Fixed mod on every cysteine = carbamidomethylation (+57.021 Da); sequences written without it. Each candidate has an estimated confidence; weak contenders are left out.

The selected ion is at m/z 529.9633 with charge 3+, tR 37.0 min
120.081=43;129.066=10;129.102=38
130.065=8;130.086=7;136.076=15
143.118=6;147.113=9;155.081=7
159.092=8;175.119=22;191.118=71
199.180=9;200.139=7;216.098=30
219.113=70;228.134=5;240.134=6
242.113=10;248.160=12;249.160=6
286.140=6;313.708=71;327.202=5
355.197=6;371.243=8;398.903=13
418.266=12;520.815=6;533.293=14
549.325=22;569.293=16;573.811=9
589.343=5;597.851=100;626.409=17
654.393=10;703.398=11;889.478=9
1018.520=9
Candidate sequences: {"TNIIKEWGIDGLTK": "99%"}
Modifications: none | Formula: C72H118N18O22 | Monoisotopic mass: 1586.8668 Da | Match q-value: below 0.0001 | Protein: Thiamine-phosphate synthase (thiE, B6ERB5) | Position in protein: 137-150 | Order not fixed by the main ion series: T1-N2, G8-I9, G11-L12
Annotated peaks: {"y1-18": 129.102, "y1-17": 130.086, "y1": 147.113, "W immonium": 159.092, "b2": 216.098, "y2": 248.160, "y4": 418.266, "y5": 533.293, "y10^2+": 573.811, "y7": 703.398, "y8": 889.478, "y9": 1018.520}

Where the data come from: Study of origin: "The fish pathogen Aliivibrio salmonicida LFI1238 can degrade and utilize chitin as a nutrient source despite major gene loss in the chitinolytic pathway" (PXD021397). Derived from Aliivibrio salmonicida LFI1238. Conditions of this sample: strain: LFI1238; medium: minimal medium with 1% beta-chitin as sole carbon source; time: mid-exponential phase. Proteins were subjected to digestion with trypsin. These are HCD spectra acquired on Q Exactive.